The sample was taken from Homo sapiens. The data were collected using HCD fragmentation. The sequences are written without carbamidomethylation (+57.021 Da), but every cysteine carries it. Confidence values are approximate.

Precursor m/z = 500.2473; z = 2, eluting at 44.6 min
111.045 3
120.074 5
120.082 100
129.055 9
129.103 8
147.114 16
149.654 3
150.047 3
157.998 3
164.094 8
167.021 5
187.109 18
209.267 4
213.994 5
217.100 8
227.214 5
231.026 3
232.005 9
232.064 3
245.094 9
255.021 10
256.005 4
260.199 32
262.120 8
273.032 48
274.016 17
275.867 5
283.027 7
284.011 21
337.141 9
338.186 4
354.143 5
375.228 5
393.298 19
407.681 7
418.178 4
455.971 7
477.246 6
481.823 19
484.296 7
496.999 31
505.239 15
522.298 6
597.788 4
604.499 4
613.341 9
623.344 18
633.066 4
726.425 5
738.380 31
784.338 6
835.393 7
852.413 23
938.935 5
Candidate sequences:
1. FNDTFDLK: 99%
Modified residues: none
Chemical formula: C46H66N10O15
Precursor error: +9.1 ppm
Order not fixed by the main ion series: none
What each peak is: [(120.082, "immonium F"), (260.199, "y2+"), (738.380, "y6+"), (852.413, "y7+"), (623.344, "y5+"), (147.114, "y1+"), (245.094, "b2-NH3+"), (129.103, "y1-H2O+"), (262.120, "b2+"), (835.393, "y7-NH3+"), (522.298, "y4+"), (375.228, "y3+")]